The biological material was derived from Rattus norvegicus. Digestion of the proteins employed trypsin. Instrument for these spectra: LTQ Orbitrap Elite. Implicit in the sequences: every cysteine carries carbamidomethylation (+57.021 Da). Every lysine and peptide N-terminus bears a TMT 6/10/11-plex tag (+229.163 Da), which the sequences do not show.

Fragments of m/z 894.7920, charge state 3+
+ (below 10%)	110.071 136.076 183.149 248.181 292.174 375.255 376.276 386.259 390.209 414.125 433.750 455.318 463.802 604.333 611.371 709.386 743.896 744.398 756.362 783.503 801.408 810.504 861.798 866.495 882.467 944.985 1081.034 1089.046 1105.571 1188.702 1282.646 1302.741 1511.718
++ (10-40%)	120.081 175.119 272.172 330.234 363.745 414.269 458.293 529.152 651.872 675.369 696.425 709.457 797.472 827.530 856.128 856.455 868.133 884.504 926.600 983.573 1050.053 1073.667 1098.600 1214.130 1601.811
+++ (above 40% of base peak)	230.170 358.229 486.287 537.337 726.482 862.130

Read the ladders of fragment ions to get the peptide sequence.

Converting the precursor at m/z 894.7920 (3+) to neutral mass gives 2681.354 Da.

The y series goes from the C-terminus, and its starting value is water plus a proton (19.018):
y1 175.119: +156.101 = R
y2 272.172: +97.053 = P
y4 726.482: +454.310 = a gap that may be K(+229.16) + P (this step gives no order)
y5 827.530: +101.048 = T
y6 926.600: +99.070 = V
y7 1073.667: +147.067 = F
y8 1188.702: +115.035 = D
y9 1302.741: +114.039 = N
MH+ minus the last y ion: 1379.62 = an unread stretch

Start at 1.007 (a proton) and follow the b series from the N-terminus:
b1 358.229: +357.222 = Q with the terminal +229.16
b2 486.287: +128.058 = Q
b4 696.425: +210.138 = a gap that may be L/I + P (this step gives no order)
b5 797.472: +101.047 = T
b6 884.504: +87.032 = S
b7 983.573: +99.069 = V
b8 1098.600: +115.027 = D

Given the precursor mass, the b ion at 1098.600 and the y ion at 1302.741 break bonds that are 282.03 apart: an unread stretch

These singly charged ions give only part of the sequence: QQ{210.138}TSVD{282.03}NDFVT{454.310}PR.

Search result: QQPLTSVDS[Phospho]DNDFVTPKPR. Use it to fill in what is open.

Gap 210.138 -> PL (210.137)
Gap 282.03 -> S[Phospho]D (282.025)
Gap 454.310 -> PK[TMT6plex] (454.311)
Calculated mass 2681.347 Da; observed 2681.354 Da.

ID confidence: firm
Explained peaks:
120.08 → immonium F
175.12 → y(1)
230.17 → tag ion
272.17 → y(2)
330.23 → a(1)
358.23 → b(1)
363.75 → y(4)^2
414.27 → y(5)^2
455.32 → int PK
458.29 → a(2)
463.80 → y(6)^2
486.29 → b(2)
537.34 → y(7)^2
651.87 → y(9)^2
696.43 → b(4)
709.39 → y(10)^2
709.46 → y(4)-17
726.48 → y(4)
743.90 → y(11)-98^2
744.40 → y(11)-98^2+i
797.47 → b(5)
801.41 → y(12)-98^2
810.50 → y(5)-17
827.53 → y(5)
862.13 → prec-98^3
866.50 → b(6)-18
884.50 → b(6)
926.60 → y(6)
944.99 → y(15)-98^2
983.57 → b(7)
1050.05 → y(17)-98^2
1073.67 → y(7)
1098.60 → b(8)
1188.70 → y(8)
1282.65 → b(10)-98
1302.74 → y(9)
1511.72 → b(12)-98
1601.81 → y(12)-98